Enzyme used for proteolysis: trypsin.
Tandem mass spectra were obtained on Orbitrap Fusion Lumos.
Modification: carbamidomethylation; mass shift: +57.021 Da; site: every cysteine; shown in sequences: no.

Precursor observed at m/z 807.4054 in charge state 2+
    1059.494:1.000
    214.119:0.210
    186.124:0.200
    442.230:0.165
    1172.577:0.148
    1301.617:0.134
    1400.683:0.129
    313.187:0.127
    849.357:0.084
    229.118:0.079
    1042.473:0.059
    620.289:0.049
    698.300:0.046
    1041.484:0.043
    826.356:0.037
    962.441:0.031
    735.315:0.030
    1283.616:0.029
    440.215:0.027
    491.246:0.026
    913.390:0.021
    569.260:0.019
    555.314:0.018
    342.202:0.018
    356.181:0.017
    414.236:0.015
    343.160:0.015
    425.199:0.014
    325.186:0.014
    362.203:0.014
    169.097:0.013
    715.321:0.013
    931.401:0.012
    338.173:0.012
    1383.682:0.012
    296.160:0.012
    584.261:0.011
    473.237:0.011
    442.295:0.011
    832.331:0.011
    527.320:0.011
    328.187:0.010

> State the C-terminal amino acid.
K (lysine).

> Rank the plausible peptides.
{"NVVEIPLNDEEQSK": "99%"}

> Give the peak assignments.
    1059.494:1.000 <y9>
    214.119:0.210 <b2>
    186.124:0.200 <a2>
    442.230:0.165 <b4>
    1172.577:0.148 <y10>
    1301.617:0.134 <y11>
    1400.683:0.129 <y12>
    313.187:0.127 <b3>
    849.357:0.084 <y7>
    229.118:0.079 <int(VE)>
    1042.473:0.059 <y9-NH3>
    620.289:0.049 <y5>
    698.300:0.046 <int(PLNDEE)>
    1041.484:0.043 <y9-H2O>
    826.356:0.037 <?>
    962.441:0.031 <y8>
    735.315:0.030 <y6>
    1283.616:0.029 <y11-H2O>
    440.215:0.027 <int(PLND)>
    491.246:0.026 <y4>
    913.390:0.021 <?>
    569.260:0.019 <int(PLNDE)>
    555.314:0.018 <b5>
    342.202:0.018 <int(VEI)>
    356.181:0.017 <?>
    414.236:0.015 <a4>
    343.160:0.015 <int(LND)>
    425.199:0.014 <b4-NH3>
    325.186:0.014 <int(PLN)>
    362.203:0.014 <y3>
    169.097:0.013 <?>
    715.321:0.013 <?>
    931.401:0.012 <?>
    338.173:0.012 <?>
    1383.682:0.012 <?>
    296.160:0.012 <b3-NH3>
    584.261:0.011 <?>
    473.237:0.011 <y4-H2O>
    442.295:0.011 <?>
    832.331:0.011 <y7-NH3>
    527.320:0.011 <a5>
    328.187:0.010 <int(VVE)>

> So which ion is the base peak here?
The annotation at m/z 1059.494 is y9, which stands for the last 9 residues (PLNDEEQSK), charge 1+.

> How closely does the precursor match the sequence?
Theoretical m/z 807.4045; mass error +1.1 ppm.